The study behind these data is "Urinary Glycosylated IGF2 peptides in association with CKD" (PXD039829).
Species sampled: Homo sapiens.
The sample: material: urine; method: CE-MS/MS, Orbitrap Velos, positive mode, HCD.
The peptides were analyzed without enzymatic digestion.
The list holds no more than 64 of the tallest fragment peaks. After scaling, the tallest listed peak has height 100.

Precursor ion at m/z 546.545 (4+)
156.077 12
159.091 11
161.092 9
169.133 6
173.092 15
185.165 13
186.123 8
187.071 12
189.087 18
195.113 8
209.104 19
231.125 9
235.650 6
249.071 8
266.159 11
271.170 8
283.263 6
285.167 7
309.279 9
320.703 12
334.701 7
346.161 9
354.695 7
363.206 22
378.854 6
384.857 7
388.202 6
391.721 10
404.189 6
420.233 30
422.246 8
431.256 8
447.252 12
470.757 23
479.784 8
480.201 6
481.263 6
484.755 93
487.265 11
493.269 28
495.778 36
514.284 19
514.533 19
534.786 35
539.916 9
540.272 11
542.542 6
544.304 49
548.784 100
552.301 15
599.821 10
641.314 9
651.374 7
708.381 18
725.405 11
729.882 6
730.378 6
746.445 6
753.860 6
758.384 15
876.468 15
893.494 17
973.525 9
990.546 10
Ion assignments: int. GE = 187.071, int. PP = 195.113, b6++ = 285.167, b7++ = 334.701, b8-NH3++ = 354.695, b9++ = 391.721, b10++ = 420.233, y8++ = 447.252, b5-NH3 = 481.263, b11++ = 484.755, y9-NH3++ = 487.265, y9++ = 495.778, b12-NH3++ = 540.272, y10++ = 544.304, b12++ = 548.784, b6-NH3 = 552.301, y11-NH3++ = 599.821, b7-NH3 = 651.374, b16++ = 729.882, b16++ 13C = 730.378, y15++ = 758.384, y8-NH3 = 876.468, y8 = 893.494, y9-NH3 = 973.525, y9 = 990.546
Top hit: RRGGAAVGGGEQPPPAPAPRRE
Confidence: probable
Could also be: none close
Calculated monoisotopic mass: 2182.1468 Da; Cleavages seen: 9 of 21; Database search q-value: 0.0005; Protein match: Xylosyltransferase 1 (XYLT1, Q86Y38); Protein positions: 45-66; Protein's organism: Homo sapiens; Observed mass: 2182.151 Da; Order taken from the database: R1-A6, P15-A16, P17-E22